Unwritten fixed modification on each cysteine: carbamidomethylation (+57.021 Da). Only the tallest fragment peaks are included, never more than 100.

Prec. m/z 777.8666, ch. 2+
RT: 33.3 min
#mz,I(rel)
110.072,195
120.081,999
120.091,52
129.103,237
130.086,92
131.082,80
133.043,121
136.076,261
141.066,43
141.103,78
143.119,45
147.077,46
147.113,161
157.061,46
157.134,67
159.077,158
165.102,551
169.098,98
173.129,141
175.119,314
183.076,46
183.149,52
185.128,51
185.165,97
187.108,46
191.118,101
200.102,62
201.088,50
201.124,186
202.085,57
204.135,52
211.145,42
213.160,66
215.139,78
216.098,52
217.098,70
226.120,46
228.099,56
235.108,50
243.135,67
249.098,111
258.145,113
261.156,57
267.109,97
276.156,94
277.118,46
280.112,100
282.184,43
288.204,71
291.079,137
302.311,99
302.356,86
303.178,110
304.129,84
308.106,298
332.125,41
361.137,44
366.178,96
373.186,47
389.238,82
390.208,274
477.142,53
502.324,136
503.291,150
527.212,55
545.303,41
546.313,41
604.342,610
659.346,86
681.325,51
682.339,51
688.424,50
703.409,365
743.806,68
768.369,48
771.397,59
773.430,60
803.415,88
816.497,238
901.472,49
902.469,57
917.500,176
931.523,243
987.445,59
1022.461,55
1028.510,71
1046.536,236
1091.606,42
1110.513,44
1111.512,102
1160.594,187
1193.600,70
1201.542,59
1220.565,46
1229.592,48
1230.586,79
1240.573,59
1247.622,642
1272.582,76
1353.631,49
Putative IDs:
  FCSNDDLVTLSQR [confident]
Mods: only the fixed ones; Elemental formula: C64H103N19O24S; Monoisotopic mass: 1553.7144 Da; Error: +2.7 ppm; Backbone bonds with an ion: 11 of 12; Precursor neutral mass: 1553.719 Da; Stretches of unproven order: F1-C2
Marked peaks: 120.081 is imm(F), 133.043 is imm(C(cam)), 173.129 is internal VT-CO, 175.119 is y1, 185.165 is internal LV-CO, 201.124 is internal VT, 213.160 is internal LV, 215.139 is internal TL, 216.098 is internal SQ, 280.112 is a2, 303.178 is y2, 308.106 is b2, 373.186 is y3-NH3, 390.208 is y3, 477.142 is internal CSND, 503.291 is y4, 604.342 is y5, 703.409 is y6, 816.497 is y7, 931.523 is y8, 1046.536 is y9, 1160.594 is y10, 1230.586 is y11-NH3, 1247.622 is y11

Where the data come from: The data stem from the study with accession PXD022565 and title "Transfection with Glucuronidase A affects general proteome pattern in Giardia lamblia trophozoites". The sample was prepared from Giardia duodenalis assemblage B. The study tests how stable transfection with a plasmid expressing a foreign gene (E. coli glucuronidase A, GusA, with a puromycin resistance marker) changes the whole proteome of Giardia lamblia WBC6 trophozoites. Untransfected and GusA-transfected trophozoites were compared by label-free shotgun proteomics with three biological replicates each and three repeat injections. Sample details: strain: WBC6; material: trophozoites; genotype: wild type (untransfected); medium: modified TYI-S-33. Protein digestion was performed with trypsin. Instrument: Q Exactive HF; fragmentation: HCD.